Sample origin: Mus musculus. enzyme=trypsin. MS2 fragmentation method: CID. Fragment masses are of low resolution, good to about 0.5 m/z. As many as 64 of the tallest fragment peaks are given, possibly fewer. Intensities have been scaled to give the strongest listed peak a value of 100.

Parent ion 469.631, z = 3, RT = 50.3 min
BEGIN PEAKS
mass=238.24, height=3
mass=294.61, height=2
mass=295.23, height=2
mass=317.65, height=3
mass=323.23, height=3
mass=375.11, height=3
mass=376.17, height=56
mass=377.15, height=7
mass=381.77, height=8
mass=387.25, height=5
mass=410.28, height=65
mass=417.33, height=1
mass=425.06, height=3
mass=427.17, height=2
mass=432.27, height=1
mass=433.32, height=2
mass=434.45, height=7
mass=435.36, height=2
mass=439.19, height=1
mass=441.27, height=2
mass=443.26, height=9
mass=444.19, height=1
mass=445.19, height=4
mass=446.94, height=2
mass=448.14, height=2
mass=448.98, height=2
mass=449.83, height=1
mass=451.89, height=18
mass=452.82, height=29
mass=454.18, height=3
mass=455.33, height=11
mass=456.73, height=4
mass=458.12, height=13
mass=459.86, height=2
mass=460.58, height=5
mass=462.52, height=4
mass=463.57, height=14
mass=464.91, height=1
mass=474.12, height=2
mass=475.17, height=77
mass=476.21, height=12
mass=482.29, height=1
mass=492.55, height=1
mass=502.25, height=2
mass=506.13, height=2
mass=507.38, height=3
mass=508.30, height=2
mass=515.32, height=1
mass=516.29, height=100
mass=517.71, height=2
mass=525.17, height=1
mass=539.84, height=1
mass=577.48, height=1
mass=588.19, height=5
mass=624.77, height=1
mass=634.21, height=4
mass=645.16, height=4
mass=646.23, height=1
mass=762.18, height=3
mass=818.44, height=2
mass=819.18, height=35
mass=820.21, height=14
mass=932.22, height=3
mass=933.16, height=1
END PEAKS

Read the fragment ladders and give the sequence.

A neutral mass of 1405.871 Da follows from the precursor at m/z 469.631 with charge 3+.

y series, reading in from the C-terminus, initial value water plus a proton (19.018):
y1 376.17: +357.15 = K(+229.16)
y2 475.17: +99.00 = V
y3 588.19: +113.02 = L/I
y4 645.16: +56.97 = G
From the last y ion up to MH+: 761.72 = a gap, not read here

b ions in order from the N-terminus, measured from a proton (1.007):
b? 634.21: +633.20 = a gap, not read here
b? 762.18: +127.97 = Q
b? 819.18: +57.00 = G
b? 932.22: +113.04 = L/I
Delta mass, final b ion to full peptide (MH+ minus water): 456.65 = tentatively K(+229.16) + V, order unknown

Partial sequence: <gap 633.20>QGLVK(+229.16). Leu and Ile weigh the same, so both are written L.

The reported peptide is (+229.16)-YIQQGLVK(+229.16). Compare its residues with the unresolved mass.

(+229.16)-YIQ weighs 633.369, for the gap of 633.20.
Peptide mass: 1405.870 Da (calculated).

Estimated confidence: near certain, 99%
Peak identities:
376.17 y1
475.17 y2
238.24 y2^2
588.19 y3
294.61 y3^2
645.16 y4
323.23 y4^2
387.25 y5^2
634.21 b3
762.18 b4
381.77 b4^2
819.18 b5
410.28 b5^2
932.22 b6
516.29 b7^2
458.12 y2-17 or b6-18^2
463.57 precursor-18^3
377.15 y1+i
476.21 y2+i
646.23 y4+i
820.21 b5+i
933.16 b6+i